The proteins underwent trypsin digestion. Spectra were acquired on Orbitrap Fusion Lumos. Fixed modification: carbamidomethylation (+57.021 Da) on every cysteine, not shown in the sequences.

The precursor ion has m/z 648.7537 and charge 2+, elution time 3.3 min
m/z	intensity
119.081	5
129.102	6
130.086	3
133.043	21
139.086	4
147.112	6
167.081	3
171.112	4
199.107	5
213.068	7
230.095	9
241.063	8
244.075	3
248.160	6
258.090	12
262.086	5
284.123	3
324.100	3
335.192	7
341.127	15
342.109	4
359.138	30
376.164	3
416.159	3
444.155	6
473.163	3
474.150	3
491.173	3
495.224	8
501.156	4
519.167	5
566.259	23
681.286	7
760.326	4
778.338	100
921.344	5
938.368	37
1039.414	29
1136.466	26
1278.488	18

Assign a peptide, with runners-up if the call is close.
CPTCPDACSTK
P(correct): 99%
Next best: n/a

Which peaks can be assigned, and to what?
ion	m/z
y1	147.112
y2	248.160
y3	335.192
y4	495.224
y5	566.259
y6	681.286
y7	778.338
y8	938.368
y9	1039.414
y10	1136.466
b2	258.090
b3	359.138
b4	519.167
y1-H2O	129.102
y1-NH3	130.086
y7-H2O	760.326
y8-NH3	921.344
b3-H2O	341.127
b4-H2O	501.156
a1	133.043
a2	230.095
a4	491.173
internal PT-CO	171.112
internal PT	199.107
internal TC-H2O	244.075
internal TC	262.086
internal PDA	284.123
internal CPDA	444.155